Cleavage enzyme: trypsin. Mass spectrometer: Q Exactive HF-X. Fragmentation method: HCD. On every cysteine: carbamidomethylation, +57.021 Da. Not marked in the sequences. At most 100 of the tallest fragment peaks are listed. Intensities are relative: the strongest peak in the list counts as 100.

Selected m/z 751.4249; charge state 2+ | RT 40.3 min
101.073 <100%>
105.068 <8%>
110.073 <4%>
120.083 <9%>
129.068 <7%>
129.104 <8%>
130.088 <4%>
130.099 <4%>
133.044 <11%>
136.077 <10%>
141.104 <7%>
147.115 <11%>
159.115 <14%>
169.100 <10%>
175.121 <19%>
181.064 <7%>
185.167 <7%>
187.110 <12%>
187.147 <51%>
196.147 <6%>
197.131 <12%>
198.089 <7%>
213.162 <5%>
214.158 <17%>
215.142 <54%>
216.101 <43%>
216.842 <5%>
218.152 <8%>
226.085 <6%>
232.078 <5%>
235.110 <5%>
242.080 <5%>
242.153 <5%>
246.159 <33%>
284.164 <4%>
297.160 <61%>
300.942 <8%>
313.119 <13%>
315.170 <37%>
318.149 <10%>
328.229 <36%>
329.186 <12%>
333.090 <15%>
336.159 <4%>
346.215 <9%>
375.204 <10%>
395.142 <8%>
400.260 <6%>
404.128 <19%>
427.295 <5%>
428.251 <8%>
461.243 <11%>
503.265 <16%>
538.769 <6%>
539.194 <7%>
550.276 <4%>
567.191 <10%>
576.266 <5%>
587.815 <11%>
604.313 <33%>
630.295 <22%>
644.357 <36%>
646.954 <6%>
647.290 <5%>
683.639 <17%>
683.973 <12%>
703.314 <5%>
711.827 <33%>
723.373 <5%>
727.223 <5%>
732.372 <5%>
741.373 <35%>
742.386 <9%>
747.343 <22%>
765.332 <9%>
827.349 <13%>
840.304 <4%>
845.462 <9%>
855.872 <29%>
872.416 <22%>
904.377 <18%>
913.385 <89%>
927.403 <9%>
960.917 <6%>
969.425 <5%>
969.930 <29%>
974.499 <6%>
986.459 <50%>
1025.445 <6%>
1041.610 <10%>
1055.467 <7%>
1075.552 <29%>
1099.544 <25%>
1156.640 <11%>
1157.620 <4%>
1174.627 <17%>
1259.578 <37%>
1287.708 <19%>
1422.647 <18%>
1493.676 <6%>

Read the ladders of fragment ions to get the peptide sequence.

Given a precursor m/z of 751.4249 and a charge of 2+, the neutral mass equals 1500.835 Da.

In the y series, reading runs from the C-terminus and begins at water plus a proton (19.018):
y1 147.115: +128.097 = K
y2 218.152: +71.037 = A
y3 346.215: +128.063 = Q
y4 461.243: +115.028 = D
y5 576.266: +115.023 = a gap consistent with D
y6 732.372: +156.106 = R
y7 845.462: +113.090 = L/I
y8 974.499: +129.037 = E
y9 1075.552: +101.053 = T
y10 1174.627: +99.075 = V
y11 1287.708: +113.081 = L/I
From: last y ion; to: whole peptide (MH+); difference: 214.13 = a mass that would fit L/I + T

b series read N-terminus first; origin at a proton (1.007):
b2 215.142: +214.135 = a mass that would fit L/I + T
b3 328.229: +113.087 = L/I
b4 427.295: +99.066 = V
b(n) 1041.610: +614.315 = an unread stretch
b(n) 1156.640: +115.030 = D
MH+ - H2O - last b ion: 327.19 = an unread stretch

Reading, N- to C-terminus: [gap 214.135]LVTELR[gap 115.023]DQAK (unresolved stretches are given as masses). Read L as L or I.

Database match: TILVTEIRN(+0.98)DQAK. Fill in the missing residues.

214.135 Da is TI, whose residues add up to 214.132.
115.023 Da is N(+0.98), whose residues add up to 115.027.
Total: 1500.815 Da calculated, 1500.835 Da from the precursor.

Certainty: 99%
Peak annotations:
101.073	Imm-Q
129.104	y1-H2O
130.088	y1-NH3
147.115	y1
187.147	a2
197.131	b2-H2O
215.142	b2
218.152	y2
328.229	b3
329.186	y3-NH3
346.215	y3
427.295	b4
461.243	y4
576.266	y5
587.815	y10 2+
644.357	y11 2+
732.372	y6
845.462	y7
974.499	y8
1041.610	b9
1075.552	y9
1156.640	b10
1174.627	y10
1287.708	y11